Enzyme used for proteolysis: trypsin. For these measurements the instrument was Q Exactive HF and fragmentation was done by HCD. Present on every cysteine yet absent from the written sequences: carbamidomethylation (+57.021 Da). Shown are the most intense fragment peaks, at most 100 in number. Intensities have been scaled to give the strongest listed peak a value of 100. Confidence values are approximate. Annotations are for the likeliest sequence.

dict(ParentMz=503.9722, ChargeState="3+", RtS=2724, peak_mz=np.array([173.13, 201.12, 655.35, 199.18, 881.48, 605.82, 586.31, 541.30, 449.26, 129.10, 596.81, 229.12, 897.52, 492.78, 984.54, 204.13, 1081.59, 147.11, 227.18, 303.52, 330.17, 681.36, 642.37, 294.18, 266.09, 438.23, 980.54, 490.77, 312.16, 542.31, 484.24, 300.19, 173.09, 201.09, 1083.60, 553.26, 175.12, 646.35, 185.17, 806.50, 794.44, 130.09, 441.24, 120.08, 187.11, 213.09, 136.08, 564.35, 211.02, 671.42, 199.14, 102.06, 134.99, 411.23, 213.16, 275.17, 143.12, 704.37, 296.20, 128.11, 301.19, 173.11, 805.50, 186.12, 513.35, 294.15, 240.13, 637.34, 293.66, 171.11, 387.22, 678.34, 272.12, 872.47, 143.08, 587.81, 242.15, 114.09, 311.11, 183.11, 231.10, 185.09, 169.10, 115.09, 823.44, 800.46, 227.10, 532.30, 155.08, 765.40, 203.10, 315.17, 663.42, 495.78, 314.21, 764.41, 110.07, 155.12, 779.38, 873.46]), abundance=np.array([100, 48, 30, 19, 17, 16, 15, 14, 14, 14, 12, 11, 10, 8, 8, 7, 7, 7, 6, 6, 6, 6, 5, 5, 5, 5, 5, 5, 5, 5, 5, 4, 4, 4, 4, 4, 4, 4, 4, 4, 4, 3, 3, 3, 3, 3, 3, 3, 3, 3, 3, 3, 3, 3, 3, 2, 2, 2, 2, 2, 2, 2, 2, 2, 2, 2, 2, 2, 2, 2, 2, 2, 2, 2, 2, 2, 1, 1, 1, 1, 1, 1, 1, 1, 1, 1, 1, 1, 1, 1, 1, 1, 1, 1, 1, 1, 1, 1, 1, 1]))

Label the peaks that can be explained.
199.18 (a2); 449.26 (y8(2+)); 897.52 (y8); 492.78 (y9(2+)); 984.54 (y9); 227.18 (b2); 642.37 (y12(2+)); 542.31 (y10(2+)); 1083.60 (y10); 175.12 (y1); 671.42 (y6); 102.06 (imm. E); 296.20 (b3-H2O); 513.35 (y4); 800.46 (y7); 314.21 (b3)

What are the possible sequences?
IISIVSPESAPIKR
Estimated confidence: 0.99
Looks chimeric with: SLVETVSLKDYAGK [z=3] - 147.11 (y1); 201.12 (b2); 204.13 (y2); 275.17 (y3); 300.19 (b3); 438.23 (y4); 553.26 (y5); 681.36 (y6); 794.44 (y7); 881.48 (y8); 980.54 (y9); 1081.59 (y10)